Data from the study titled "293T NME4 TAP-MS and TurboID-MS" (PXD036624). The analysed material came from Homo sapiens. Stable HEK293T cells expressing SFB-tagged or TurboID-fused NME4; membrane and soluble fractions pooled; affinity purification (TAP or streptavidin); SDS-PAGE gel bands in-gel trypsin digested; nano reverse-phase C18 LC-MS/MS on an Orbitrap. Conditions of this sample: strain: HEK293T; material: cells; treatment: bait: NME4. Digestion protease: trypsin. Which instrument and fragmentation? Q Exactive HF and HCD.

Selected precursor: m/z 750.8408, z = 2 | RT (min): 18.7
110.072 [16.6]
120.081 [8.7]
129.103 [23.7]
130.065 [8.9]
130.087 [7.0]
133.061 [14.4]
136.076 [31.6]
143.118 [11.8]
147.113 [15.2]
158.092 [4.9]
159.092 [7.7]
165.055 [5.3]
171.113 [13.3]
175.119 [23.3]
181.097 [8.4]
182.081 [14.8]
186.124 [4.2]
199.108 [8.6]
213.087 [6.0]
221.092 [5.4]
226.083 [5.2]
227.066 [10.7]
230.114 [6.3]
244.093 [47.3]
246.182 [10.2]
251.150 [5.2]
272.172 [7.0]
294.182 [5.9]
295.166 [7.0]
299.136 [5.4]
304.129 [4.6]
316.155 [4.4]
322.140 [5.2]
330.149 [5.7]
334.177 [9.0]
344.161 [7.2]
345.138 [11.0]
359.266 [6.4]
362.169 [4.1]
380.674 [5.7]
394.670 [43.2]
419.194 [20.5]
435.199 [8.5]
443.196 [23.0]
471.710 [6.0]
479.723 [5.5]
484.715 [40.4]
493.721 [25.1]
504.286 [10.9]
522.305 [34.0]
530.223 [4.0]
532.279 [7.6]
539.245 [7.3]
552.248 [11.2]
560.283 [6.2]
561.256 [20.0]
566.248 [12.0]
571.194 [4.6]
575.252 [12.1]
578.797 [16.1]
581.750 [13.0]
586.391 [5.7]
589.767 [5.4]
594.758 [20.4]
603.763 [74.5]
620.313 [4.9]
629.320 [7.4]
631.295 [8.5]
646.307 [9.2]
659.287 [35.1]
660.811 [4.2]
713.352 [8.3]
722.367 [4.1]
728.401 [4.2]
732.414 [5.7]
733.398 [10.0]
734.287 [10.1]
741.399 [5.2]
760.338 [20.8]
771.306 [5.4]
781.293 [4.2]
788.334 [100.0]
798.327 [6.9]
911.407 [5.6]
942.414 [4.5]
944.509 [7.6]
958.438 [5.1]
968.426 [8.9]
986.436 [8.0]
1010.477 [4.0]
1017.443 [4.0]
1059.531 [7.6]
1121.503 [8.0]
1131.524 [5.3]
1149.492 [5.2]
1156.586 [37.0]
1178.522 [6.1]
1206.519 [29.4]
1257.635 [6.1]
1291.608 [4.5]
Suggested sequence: YRDSHEPTYGIY (firm)
Modified residues: none
Chemical formula: C68H93N17O22
Calculated mass: 1499.6681 Da
Intensity explained: 54%
Backbone bonds with an ion: 8 of 11
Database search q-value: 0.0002
Taxon: Homo sapiens
Observed mass: 1499.667 Da
Residues whose order the peaks leave open: Y1-D3, S4-H5
Peaks accounted for: 788.334: b6 | 603.763: b10(2+) | 394.670: b6(2+) | 484.715: b8-18(2+) | 659.287: b5 | 136.076: imm Y | 1206.519: b10 | 493.721: b8(2+) | 443.196: b7(2+) | 760.338: a6 | 419.194: int. PTYG | 594.758: b10-18(2+) | 110.072: imm H | 182.081: y1 | 171.113: int. GI | 575.252: b9(2+) | 566.248: b9-18(2+) | 143.118: int. GI-28 | 334.177: y3-18 | 968.426: b8-18 | 199.108: int. PT | 631.295: a5 | 435.199: b3 | 181.097: int. PT-18 | 713.352: y6 | 1121.503: a9 | 986.436: b8 | 532.279: int. PTYGI | 344.161: int. PTY-18 | 295.166: y2 | 1178.522: a10 | 771.306: b6-17 | 221.092: int. YG | 322.140: int. TYG | 1149.492: b9 | 958.438: a8 | 304.129: int. TYG-18 | 362.169: int. PTY
Probable co-eluting peptide: DQTPDENDQVIVK/2 at m/z 750.87, with 147.113: y1 | 244.093: b2 | 246.182: y2 | 345.138: b3 | 359.266: y3 | 586.391: y5 | 944.509: y8 | 1059.531: y9 | 1156.586: y10 | 1257.635: y11